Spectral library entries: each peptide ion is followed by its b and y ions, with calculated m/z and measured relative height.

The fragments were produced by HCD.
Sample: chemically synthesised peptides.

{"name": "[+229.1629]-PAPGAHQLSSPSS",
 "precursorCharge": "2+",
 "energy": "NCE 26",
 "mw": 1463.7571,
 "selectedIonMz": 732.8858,
 "mz": [193.082, 290.135, 377.167, 380.719, 398.260, 444.748, 464.199, 501.290, 534.259, 544.806, 577.283, 588.322, 623.371, 636.849, 680.365, 705.341, 760.430, 842.400, 888.489, 1001.573, 1067.512, 1088.605, 1175.637],
 "abundance": [2, 85, 24, 6, 18, 64, 6, 100, 6, 60, 10, 92, 11, 5, 34, 8, 26, 5, 18, 16, 7, 11, 25],
 "assignment": ["y(2)", "y(3)", "y(4)", "b(6)++", "b(2)", "b(7)++", "y(5)", "b(8)++", "y(11)++", "b(9)++", "y(6)", "b(10)++", "b(5)", "b(11)++", "b(12)++", "y(7)", "b(6)", "y(8)", "b(7)", "b(8)", "y(11)", "b(9)", "b(10)"]}

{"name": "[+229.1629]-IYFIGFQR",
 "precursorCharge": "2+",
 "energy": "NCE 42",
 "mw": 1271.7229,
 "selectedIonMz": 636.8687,
 "mz": [175.119, 303.178, 343.254, 450.246, 506.318, 507.267, 620.352, 653.386, 766.470, 767.420, 823.492, 930.483, 970.560],
 "abundance": [100, 13, 83, 7, 91, 14, 15, 93, 22, 22, 55, 40, 6],
 "assignment": ["y(1)", "y(2)", "b(1)", "y(3)", "b(2)", "y(4)", "y(5)", "b(3)", "b(4)", "y(6)", "b(5)", "y(7)", "b(6)"]}

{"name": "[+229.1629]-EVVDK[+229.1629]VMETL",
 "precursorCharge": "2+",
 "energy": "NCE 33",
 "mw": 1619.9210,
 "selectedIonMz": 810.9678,
 "mz": [132.102, 233.150, 359.213, 458.281, 515.321, 557.350, 564.855, 630.375, 672.377, 694.897, 745.420, 949.559, 1029.635, 1064.586, 1128.703, 1163.654, 1259.743, 1262.723],
 "abundance": [1, 2, 26, 16, 16, 11, 36, 38, 46, 100, 61, 29, 2, 10, 2, 11, 3, 11],
 "assignment": ["y(1)", "y(2)", "b(1)", "b(2)", "b(5)++", "b(3)", "b(6)++", "b(7)++", "b(4)", "b(8)++", "b(9)++", "y(6)", "b(5)", "y(7)", "b(6)", "y(8)", "b(7)", "y(9)"]}

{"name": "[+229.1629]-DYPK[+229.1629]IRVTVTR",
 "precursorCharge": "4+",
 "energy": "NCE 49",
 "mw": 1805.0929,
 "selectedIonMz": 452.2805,
 "mz": [175.119, 276.167, 282.184, 345.197, 366.230, 375.235, 411.257, 422.772, 433.621, 476.283, 481.789, 487.975, 508.260, 538.331, 575.351, 605.313, 616.382, 731.452],
 "abundance": [71, 13, 4, 100, 2, 11, 6, 2, 2, 19, 32, 2, 44, 4, 16, 4, 1, 1],
 "assignment": ["y(1)", "y(2)", "y(7)+++", "b(1)", "y(6)++", "y(3)", "b(6)+++", "y(7)++", "y(9)+++", "y(4)", "b(4)++", "y(10)+++", "b(2)", "b(5)++", "y(5)", "b(3)", "b(6)++", "y(6)"]}

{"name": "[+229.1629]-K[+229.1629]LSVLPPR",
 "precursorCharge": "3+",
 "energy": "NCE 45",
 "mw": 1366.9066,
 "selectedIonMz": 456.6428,
 "mz": [175.119, 272.172, 294.218, 350.760, 369.224, 394.276, 443.810, 482.309, 500.352, 581.377, 587.428, 668.409, 700.512, 781.493, 787.544, 886.613],
 "abundance": [39, 11, 16, 20, 33, 100, 37, 10, 9, 4, 5, 10, 6, 9, 7, 3],
 "assignment": ["y(1)", "y(2)", "b(1)++", "b(2)++", "y(3)", "b(3)++", "b(4)++", "y(4)", "b(5)++", "y(5)", "b(1)", "y(6)", "b(2)", "y(7)", "b(3)", "b(4)"]}

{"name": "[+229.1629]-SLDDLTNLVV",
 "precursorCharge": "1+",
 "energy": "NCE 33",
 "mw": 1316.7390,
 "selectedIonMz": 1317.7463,
 "mz": [317.202, 430.286, 545.313, 660.340, 773.424, 874.472, 988.515, 1101.599, 1200.667],
 "abundance": [14, 11, 40, 100, 37, 31, 74, 62, 29],
 "assignment": ["b(1)", "b(2)", "b(3)", "b(4)", "b(5)", "b(6)", "b(7)", "b(8)", "b(9)"]}

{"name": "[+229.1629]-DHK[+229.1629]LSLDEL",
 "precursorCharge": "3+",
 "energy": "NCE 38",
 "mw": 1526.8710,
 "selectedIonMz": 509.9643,
 "mz": [132.102, 241.632, 345.197, 420.261, 476.803, 482.256, 520.319, 576.861, 634.374, 698.895],
 "abundance": [18, 18, 13, 58, 27, 4, 41, 10, 100, 15],
 "assignment": ["y(1)", "b(2)++", "b(1)", "b(3)++", "b(4)++", "b(2)", "b(5)++", "b(6)++", "b(7)++", "b(8)++"]}

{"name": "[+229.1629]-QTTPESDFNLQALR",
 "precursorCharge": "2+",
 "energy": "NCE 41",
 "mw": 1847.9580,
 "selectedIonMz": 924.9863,
 "mz": [175.119, 288.203, 358.229, 359.240, 459.276, 487.299, 560.324, 600.383, 714.426, 786.419, 861.494, 873.452, 976.521, 988.478, 1063.553, 1135.547, 1249.590, 1289.648, 1390.696, 1491.744, 1674.854],
 "abundance": [81, 11, 100, 37, 53, 11, 60, 9, 8, 11, 72, 3, 3, 27, 9, 4, 5, 10, 2, 2, 2],
 "assignment": ["y(1)", "y(2)", "b(1)", "y(3)", "b(2)", "y(4)", "b(3)", "y(5)", "y(6)", "b(5)", "y(7)", "b(6)", "y(8)", "b(7)", "y(9)", "b(8)", "b(9)", "y(11)", "y(12)", "y(13)", "b(13)"]}

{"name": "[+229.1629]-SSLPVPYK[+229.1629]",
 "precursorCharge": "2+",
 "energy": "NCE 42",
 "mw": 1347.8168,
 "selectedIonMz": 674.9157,
 "mz": [317.202, 376.276, 404.234, 517.318, 539.339, 614.371, 636.392, 713.440, 735.460, 832.513, 945.597],
 "abundance": [32, 38, 85, 61, 12, 17, 100, 17, 5, 13, 1],
 "assignment": ["b(1)", "y(1)", "b(2)", "b(3)", "y(2)", "b(4)", "y(3)", "b(5)", "y(4)", "y(5)", "y(6)"]}

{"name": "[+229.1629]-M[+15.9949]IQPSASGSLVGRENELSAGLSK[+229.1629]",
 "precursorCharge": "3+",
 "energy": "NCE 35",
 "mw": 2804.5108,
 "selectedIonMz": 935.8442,
 "mz": [376.276, 377.206, 463.308, 490.290, 576.392, 618.348, 633.413, 704.450, 716.901, 745.412, 791.482, 794.946, 802.433, 851.488, 904.567, 923.515, 951.483, 967.031, 1002.550, 1017.524, 1033.609, 1046.066, 1094.592, 1104.556, 1147.652, 1158.621, 1215.163, 1276.695, 1316.708, 1489.817],
 "abundance": [41, 32, 38, 15, 12, 24, 29, 15, 3, 9, 32, 6, 3, 6, 24, 12, 3, 12, 12, 3, 9, 9, 100, 3, 12, 24, 21, 9, 6, 6],
 "assignment": ["y(1)", "b(1)", "y(2)", "b(2)", "y(3)", "b(3)", "y(4)", "y(5)", "y(11)++", "y(12)++", "y(6)", "y(13)++", "b(5)", "y(14)++", "y(7)", "y(16)++", "b(16)++", "y(17)++", "y(18)++", "b(8)", "y(8)", "y(19)++", "y(20)++", "b(9)", "y(9)", "y(21)++", "y(22)++", "y(10)", "b(11)", "y(12)"]}

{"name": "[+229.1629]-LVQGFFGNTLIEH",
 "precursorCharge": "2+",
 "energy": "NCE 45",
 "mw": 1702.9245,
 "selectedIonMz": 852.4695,
 "mz": [156.077, 285.119, 343.254, 398.203, 442.323, 570.381, 627.403, 774.471, 921.540, 978.561, 1092.604, 1193.652],
 "abundance": [100, 11, 69, 3, 49, 37, 62, 50, 13, 11, 13, 3],
 "assignment": ["y(1)", "y(2)", "b(1)", "y(3)", "b(2)", "b(3)", "b(4)", "b(5)", "b(6)", "b(7)", "b(8)", "b(9)"]}

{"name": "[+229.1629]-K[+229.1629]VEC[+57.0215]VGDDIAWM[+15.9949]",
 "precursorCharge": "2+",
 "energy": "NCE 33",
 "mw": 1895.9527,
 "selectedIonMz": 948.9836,
 "mz": [166.053, 352.133, 423.170, 566.333, 587.428, 623.847, 681.360, 686.497, 737.902, 773.421, 815.539, 866.461, 975.570, 1074.638, 1246.687, 1361.714, 1474.798, 1545.835],
 "abundance": [15, 18, 4, 2, 5, 18, 100, 3, 36, 52, 4, 4, 2, 3, 3, 11, 4, 5],
 "assignment": ["y(1)", "y(2)", "y(3)", "b(6)++", "b(1)", "b(7)++", "b(8)++", "b(2)", "b(9)++", "b(10)++", "b(3)", "b(11)++", "b(4)", "b(5)", "b(7)", "b(8)", "b(9)", "b(10)"]}

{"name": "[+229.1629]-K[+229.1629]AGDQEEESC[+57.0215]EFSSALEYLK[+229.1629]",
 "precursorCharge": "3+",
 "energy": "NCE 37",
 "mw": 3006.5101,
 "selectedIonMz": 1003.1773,
 "mz": [294.218, 329.736, 358.247, 376.276, 415.760, 479.790, 489.360, 544.311, 587.428, 608.832, 652.423, 658.465, 673.354, 708.385, 715.487, 716.870, 781.466, 796.885, 830.514, 861.406, 894.550, 934.940, 958.572, 960.959, 965.587, 978.456, 1021.972, 1052.619, 1057.491, 1087.615, 1139.651, 1216.657, 1286.719, 1345.700, 1415.762, 1432.732],
 "abundance": [7, 2, 2, 100, 97, 15, 64, 43, 20, 59, 78, 8, 76, 9, 2, 45, 61, 35, 39, 82, 41, 26, 8, 2, 26, 13, 6, 24, 4, 7, 27, 9, 12, 8, 6, 3],
 "assignment": ["b(1)++", "b(2)++", "b(3)++", "y(1)", "b(4)++", "b(5)++", "y(2)", "b(6)++", "b(1)", "b(7)++", "y(3)", "b(2)", "b(8)++", "y(10)++", "b(3)", "b(9)++", "y(4)", "b(10)++", "b(4)", "b(11)++", "y(5)", "b(12)++", "b(5)", "y(14)++", "y(6)", "b(13)++", "b(14)++", "y(7)", "b(15)++", "b(6)", "y(8)", "b(7)", "y(9)", "b(8)", "y(10)", "b(9)"]}

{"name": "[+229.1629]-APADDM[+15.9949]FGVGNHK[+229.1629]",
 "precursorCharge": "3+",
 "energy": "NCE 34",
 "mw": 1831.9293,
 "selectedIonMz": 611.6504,
 "mz": [257.171, 301.207, 314.192, 342.703, 376.276, 392.237, 398.260, 420.748, 469.297, 513.335, 567.800, 584.324, 625.313, 627.378, 682.827, 684.399, 699.351, 718.346, 729.338, 766.872, 840.489, 846.386, 993.455, 1050.476, 1149.545, 1206.566, 1320.609],
 "abundance": [64, 56, 22, 67, 86, 33, 2, 41, 18, 59, 11, 68, 6, 30, 1, 100, 89, 1, 3, 14, 24, 37, 4, 15, 3, 2, 2],
 "assignment": ["y(2)++", "b(1)", "y(3)++", "y(4)++", "y(1)", "y(5)++", "b(2)", "y(6)++", "b(3)", "y(2)", "y(8)++", "b(4)", "y(9)++", "y(3)", "y(10)++", "y(4)", "b(5)", "y(11)++", "b(12)++", "y(12)++", "y(6)", "b(6)", "b(7)", "b(8)", "b(9)", "b(10)", "b(11)"]}